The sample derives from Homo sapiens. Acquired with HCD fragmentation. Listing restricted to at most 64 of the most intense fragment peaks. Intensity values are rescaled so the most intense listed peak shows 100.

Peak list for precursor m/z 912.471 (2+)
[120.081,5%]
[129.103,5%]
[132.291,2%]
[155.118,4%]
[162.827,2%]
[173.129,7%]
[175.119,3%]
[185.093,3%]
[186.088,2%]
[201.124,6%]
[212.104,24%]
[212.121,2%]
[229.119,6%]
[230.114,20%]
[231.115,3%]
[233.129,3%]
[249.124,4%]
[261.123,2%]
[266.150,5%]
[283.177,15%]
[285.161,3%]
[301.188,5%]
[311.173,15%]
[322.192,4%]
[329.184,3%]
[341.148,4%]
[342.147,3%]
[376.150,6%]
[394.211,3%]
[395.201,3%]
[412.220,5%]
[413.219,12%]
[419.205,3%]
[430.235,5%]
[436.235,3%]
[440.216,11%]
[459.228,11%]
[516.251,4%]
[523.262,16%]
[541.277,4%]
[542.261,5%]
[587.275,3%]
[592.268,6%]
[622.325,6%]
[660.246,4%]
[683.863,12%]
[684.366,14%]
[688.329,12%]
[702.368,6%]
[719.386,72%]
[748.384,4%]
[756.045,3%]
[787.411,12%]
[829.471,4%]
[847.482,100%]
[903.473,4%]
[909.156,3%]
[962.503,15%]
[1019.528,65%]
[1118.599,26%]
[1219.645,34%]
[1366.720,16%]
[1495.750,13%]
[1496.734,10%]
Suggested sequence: GATVEFTVGDKPVSNFR (confidence 99%)
PTMs: none | Molecular formula: C81H126N22O26 | Theoretical neutral mass: 1822.9214 Da | Backbone bonds with an ion: 14 of 16 | Protein match: Protein unc-119 homolog B (UNC119B, A6NIH7) | Residues: 155-171 | Protein's organism: Homo sapiens | Neutral mass: 1822.927 Da | Residues the ladder does not order: G1-T3
Identified fragments: {"120.081": "imm F", "173.129": "int. TV-CO", "175.119": "y1", "201.124": "int. TV", "212.104": "b3-H2O", "229.119": "int. VE", "230.114": "b3", "231.115": "int. FT-H2O", "249.124": "int. FT", "301.188": "a4", "311.173": "b4-H2O", "322.192": "y2", "329.184": "b4", "419.205": "y3-NH3", "436.235": "y3", "440.216": "b5-H2O", "523.262": "y4", "587.275": "b6-H2O", "622.325": "y5", "683.863": "y12²⁺", "684.366": "y12²⁺ M+1", "688.329": "b7-H2O", "702.368": "y6-NH3", "719.386": "y6", "748.384": "y13²⁺", "787.411": "b8-H2O", "829.471": "y7-H2O", "847.482": "y7", "903.473": "parent-H2O²⁺", "962.503": "y8", "1019.528": "y9", "1118.599": "y10", "1219.645": "y11", "1366.720": "y12", "1495.750": "y13"}